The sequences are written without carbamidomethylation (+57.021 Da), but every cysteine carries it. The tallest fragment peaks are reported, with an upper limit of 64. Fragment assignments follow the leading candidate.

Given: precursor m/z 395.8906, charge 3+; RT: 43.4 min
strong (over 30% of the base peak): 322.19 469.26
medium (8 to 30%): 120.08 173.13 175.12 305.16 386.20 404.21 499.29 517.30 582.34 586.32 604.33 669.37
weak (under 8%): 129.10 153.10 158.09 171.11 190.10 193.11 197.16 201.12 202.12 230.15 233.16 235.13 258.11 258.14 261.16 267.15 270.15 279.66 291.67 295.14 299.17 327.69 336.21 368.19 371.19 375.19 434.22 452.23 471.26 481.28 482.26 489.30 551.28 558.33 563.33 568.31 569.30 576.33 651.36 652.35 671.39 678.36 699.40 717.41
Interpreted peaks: 120.08: Imm-F; 158.09: y1-17; 173.13: int SL-28; 175.12: y1; 201.12: int SL; 230.15: b2; 233.16: int LF-28; 235.13: y3^2+; 261.16: int LF; 267.15: int FF-28; 291.67: y4^2+; 295.14: int FF; 299.17: b3-18; 305.16: y2-17; 322.19: y2; 375.19: int SSLS; 386.20: b4-18; 404.21: b4; 452.23: y3-17; 469.26: y3; 489.30: a5; 499.29: b5-18; 517.30: b5; 576.33: a6; 582.34: y4; 586.32: b6-18; 604.33: b6; 651.36: y5-18; 652.35: y5-17; 669.37: y5; 699.40: b7-18; 717.41: b7
Proposed peptide: KTSSLSLFFR
Estimated confidence: firm
Lower-ranked matches: none close
Mods: none
Elemental formula: C55H88N14O15
Calculated monoisotopic mass: 1184.6554 Da
Precursor mass error: -4.5 ppm
Matched intensity: 84%
Backbone bonds with an ion: 7 of 9
Taxon: Homo sapiens
Precursor neutral mass: 1184.650 Da

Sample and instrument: Derived from Homo sapiens. Protein digestion was performed with trypsin. Acquired with HCD fragmentation.